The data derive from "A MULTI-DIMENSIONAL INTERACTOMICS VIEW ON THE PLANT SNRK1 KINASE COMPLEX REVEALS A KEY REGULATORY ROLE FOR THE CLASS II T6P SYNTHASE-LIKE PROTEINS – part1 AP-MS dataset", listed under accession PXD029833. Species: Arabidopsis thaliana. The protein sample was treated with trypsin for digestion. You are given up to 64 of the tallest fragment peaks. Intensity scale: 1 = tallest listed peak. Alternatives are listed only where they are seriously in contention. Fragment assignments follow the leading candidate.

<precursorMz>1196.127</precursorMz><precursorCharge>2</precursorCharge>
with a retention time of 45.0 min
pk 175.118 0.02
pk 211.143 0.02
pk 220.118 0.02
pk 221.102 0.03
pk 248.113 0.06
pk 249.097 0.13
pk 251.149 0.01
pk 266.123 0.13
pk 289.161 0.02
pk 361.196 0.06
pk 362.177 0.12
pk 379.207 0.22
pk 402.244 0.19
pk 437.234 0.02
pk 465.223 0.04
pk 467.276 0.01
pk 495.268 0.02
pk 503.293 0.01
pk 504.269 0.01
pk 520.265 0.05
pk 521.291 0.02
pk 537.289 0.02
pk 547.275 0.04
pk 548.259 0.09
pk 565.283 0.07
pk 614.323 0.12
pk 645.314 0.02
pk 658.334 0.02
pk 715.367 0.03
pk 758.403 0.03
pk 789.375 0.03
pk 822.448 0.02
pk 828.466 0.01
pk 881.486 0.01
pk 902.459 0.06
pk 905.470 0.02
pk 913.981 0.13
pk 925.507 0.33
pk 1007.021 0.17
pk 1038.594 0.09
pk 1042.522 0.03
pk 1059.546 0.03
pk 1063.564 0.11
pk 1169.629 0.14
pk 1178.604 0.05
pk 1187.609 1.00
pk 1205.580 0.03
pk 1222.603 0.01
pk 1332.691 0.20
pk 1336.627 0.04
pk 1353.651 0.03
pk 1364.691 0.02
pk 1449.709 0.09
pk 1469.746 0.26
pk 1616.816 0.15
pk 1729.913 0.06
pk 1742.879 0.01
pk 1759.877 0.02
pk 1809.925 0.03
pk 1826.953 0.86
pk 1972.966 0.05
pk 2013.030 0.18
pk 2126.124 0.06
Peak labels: p-NH3(2+) = 1187.609, y16 = 1826.953, y9 = 925.507, y13 = 1469.746, b3 = 379.207, y12 = 1332.691, y4 = 402.244, y17 = 2013.030, y17(2+) = 1007.021, y14 = 1616.816, y11 = 1169.629, b2 = 266.123, b2-NH3 = 249.097, y16(2+) = 913.981, b3-NH3 = 362.177, y6 = 614.323, y18(2+) = 1063.564, b11-NH3 = 1449.709, b4-NH3 = 548.259, y10 = 1038.594, b4 = 565.283, y18 = 2126.124, y15 = 1729.913, b2-H2O = 248.113, b3-H2O = 361.196, b16-NH3 = 1972.966, b4-H2O = 547.275, b10-NH3 = 1336.627, int(PLFHYM) = 789.375, b8 = 1059.546, y7 = 715.367, y16-NH3 = 1809.925, b8-NH3 = 1042.522, b9-NH3 = 1205.580, b10 = 1353.651, b7-NH3 = 905.470, y1 = 175.118, a4 = 537.289, y12-NH3(2+) = 658.334, int(PLFH) = 495.268, b5-NH3 = 645.314, y3 = 289.161, int(PL) = 211.143, b9 = 1222.603, int(HL) = 251.149
Candidates, best first:
1) QHLWPLFHYMLPLTPDLGGR: high
Chemical formula: C114H167N29O26S
Share of listed intensity explained: 93%
Backbone bonds with an ion: 15 of 19
Protein match: Alpha,alpha-trehalose-phosphate synthase [UDP-forming] 5 (TPS5, O23617)
Species: Arabidopsis thaliana
Precursor neutral mass: 2390.239 Da
Order taken from the database: Q1-H2, P12-L13, P15-D16